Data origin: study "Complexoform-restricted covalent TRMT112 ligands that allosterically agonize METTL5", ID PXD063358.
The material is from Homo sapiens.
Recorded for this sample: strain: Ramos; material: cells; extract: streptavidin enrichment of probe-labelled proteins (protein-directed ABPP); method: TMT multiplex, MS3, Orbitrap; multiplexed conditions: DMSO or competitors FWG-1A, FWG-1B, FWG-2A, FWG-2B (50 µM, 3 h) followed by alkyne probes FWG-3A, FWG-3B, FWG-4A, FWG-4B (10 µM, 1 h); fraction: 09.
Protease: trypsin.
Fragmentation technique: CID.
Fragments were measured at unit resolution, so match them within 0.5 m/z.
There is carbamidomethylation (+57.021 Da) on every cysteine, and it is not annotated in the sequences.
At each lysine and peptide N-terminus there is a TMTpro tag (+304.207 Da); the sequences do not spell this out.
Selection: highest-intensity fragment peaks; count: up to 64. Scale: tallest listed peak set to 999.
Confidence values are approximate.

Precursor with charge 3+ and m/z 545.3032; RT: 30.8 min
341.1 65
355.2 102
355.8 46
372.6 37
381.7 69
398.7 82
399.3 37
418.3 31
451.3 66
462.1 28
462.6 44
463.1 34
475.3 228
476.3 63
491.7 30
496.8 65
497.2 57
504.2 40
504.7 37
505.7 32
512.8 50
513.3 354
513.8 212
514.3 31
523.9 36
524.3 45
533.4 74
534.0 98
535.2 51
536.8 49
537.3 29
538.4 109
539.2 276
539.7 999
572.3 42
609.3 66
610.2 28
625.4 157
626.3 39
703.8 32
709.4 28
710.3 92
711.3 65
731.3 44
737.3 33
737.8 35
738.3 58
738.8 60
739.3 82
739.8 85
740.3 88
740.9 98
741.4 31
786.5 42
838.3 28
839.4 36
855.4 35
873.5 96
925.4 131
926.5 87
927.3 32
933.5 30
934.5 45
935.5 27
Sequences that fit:
1. GIPHSQTFSSIR | 99%
Calculated mass: 1632.8908 Da | Mass error: -1.9 ppm | Backbone bonds with an ion: 7 of 11 | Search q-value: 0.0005 | Protein match: SLAIN motif-containing protein 1 (SLAIN1, Q8ND83) | Observed mass: 1632.888 Da | Order not shown by the fragments: G1-I2, S9-R12
Ions assigned:
- p-H2O^3, 539.7
- b7^2, 513.3
- b2, 475.3
- y8, 925.4
- b4^2 or y9^3, 355.2
- y6, 710.3
- y8 M+1, 926.5
- b5^2, 398.7
- y5, 609.3
- b2 M+1, 476.3
- b3, 572.3
- y4, 462.1
- b4, 709.4
- y7, 838.3
- y5 M+1, 610.2